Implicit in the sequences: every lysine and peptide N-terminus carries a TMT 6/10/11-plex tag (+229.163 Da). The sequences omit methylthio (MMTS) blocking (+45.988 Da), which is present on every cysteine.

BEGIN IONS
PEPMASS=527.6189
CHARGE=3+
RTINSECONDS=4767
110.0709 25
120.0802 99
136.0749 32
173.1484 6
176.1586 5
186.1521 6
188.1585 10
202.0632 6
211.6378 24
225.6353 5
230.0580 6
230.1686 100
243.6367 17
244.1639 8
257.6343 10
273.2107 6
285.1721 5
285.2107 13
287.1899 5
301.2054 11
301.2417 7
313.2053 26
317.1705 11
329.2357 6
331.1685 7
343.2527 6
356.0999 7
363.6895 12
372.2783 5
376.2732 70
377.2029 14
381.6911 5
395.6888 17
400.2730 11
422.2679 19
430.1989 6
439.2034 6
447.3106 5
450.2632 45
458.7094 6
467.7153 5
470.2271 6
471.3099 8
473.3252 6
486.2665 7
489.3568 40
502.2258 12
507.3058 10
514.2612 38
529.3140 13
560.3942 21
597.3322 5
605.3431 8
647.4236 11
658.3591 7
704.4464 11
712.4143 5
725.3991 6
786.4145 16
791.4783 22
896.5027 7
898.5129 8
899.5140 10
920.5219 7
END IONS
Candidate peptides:
#1 M(+15.99)HFESGSALK (0.99)
Calculated mass: 1579.8434 Da | Precursor mass error: -5.4 ppm | Source protein: Ubiquitin carboxyl-terminal hydrolase isozyme L3 (Uchl3, Q91Y78) | Neutral mass: 1579.835 Da
Fragment ions: y1+ (376.2732), y2+ (489.3568), y3+ (560.3942), y4+ (647.4236), y5+ (704.4464), y6+ (791.4783), y7+ (920.5219), b1+ (377.2029), b2+ (514.2612), b2++ (257.6343), b3++ (331.1685), b4++ (395.6888), b5++ (439.2034), b6++ (467.7153), b2-CH4SO+ (450.2632), b3-CH4SO+ (597.3322), b5-H2O++ (430.1989), b6-H2O++ (458.7094), b7-H2O++ (502.2258), a2+ (486.2665), immonium H (110.0709), immonium F (120.0802), cleaved tag (230.1686)

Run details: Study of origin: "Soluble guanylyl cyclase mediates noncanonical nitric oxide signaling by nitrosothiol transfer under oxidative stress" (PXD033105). Species in the dataset: Mus musculus and Rattus norvegicus. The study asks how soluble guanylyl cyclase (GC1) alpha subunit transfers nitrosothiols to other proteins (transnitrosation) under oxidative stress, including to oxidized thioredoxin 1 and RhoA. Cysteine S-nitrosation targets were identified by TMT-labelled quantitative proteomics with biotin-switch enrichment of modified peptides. Enzyme used for proteolysis: trypsin. Data were collected on Q Exactive HF.